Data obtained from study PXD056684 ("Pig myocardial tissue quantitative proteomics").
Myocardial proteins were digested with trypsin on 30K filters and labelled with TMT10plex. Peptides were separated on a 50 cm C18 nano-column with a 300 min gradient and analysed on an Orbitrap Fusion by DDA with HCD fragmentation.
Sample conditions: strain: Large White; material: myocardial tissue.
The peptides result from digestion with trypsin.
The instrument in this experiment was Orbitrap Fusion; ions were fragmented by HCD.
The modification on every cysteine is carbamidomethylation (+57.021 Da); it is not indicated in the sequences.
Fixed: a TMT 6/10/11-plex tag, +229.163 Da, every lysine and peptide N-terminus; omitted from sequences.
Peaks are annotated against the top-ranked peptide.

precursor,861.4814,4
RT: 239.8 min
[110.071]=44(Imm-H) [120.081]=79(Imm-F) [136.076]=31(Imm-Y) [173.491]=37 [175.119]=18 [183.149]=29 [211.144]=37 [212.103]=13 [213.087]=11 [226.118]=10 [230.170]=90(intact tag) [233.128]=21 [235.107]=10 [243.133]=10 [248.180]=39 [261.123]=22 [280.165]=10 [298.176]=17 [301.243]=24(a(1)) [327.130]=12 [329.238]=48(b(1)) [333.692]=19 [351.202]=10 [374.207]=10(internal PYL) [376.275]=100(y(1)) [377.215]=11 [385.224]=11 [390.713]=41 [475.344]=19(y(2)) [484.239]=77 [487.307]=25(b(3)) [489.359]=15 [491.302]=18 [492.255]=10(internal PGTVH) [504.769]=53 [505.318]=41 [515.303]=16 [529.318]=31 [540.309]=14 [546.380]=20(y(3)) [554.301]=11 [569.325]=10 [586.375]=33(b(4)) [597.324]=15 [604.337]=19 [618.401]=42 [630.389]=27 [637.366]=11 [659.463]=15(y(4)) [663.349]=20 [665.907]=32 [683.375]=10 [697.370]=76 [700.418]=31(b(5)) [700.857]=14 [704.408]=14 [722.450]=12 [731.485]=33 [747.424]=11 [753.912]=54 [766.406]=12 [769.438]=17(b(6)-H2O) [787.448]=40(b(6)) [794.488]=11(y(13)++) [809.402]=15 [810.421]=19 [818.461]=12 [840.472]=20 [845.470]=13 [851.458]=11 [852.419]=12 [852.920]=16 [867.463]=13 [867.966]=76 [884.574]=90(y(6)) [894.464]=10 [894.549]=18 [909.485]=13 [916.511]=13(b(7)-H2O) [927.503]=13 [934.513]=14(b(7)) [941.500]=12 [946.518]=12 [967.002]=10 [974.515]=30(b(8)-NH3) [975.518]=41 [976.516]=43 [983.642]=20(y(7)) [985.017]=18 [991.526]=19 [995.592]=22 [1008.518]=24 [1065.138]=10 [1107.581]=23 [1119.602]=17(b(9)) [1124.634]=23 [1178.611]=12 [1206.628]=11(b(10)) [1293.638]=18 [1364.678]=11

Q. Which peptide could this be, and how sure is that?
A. VSAVNSFGQSPYLEFPGTVHLVPQLAVK (99%)

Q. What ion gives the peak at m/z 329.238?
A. m/z 329.238 represents b(1), namely the first residue (V), charge 1+.

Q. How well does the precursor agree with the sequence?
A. The deviation from the calculated m/z of 861.4839 is -2.9 ppm.

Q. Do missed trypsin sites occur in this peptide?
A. No.

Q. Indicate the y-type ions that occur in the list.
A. y1, y2, y3, y4, y6, y7 and y13.